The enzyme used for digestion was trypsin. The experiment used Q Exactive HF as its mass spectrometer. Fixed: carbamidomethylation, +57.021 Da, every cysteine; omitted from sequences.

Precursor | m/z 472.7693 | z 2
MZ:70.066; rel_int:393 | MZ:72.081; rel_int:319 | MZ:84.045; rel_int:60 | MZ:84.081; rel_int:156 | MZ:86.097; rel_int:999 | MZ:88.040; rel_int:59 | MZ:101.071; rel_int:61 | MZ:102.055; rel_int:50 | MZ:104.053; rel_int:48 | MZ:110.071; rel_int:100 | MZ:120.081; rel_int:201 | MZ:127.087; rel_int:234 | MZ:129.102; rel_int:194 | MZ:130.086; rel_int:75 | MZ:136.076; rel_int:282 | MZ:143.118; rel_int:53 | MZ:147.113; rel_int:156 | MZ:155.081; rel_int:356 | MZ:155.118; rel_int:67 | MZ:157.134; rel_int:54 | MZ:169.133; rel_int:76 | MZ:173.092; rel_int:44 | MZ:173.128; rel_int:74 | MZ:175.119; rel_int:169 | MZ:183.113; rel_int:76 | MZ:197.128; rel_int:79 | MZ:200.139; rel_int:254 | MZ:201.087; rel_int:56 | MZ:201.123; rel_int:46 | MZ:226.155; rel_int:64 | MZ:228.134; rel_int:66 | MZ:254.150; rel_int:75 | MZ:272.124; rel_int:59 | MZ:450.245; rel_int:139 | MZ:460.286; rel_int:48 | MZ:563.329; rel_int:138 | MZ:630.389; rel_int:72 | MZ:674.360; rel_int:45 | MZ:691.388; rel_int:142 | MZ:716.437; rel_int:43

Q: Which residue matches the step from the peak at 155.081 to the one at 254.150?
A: Taking the difference yields 99.069, in agreement with valine (V), residue mass 99.068.

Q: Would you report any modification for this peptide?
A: No reportable modification.

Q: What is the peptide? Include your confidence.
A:
1. GPVQLGFAR 99%

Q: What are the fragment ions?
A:
mz,ion
175.119,y1
450.245,y4
563.329,y5
691.388,y6
155.081,b2
254.150,b3
674.360,y6-NH3
127.087,a2
226.155,a3
169.133,int(PV-CO)
197.128,int(PV)
200.139,int(VQ-CO)
228.134,int(VQ)
70.066,immonium P
72.081,immonium V
84.045,immonium Q-NH3
86.097,immonium L/I
101.071,immonium Q
120.081,immonium F

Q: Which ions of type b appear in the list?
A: b2 and b3.

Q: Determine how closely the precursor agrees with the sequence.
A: That is an error of +0.1 ppm, since the calculated m/z is 472.7693.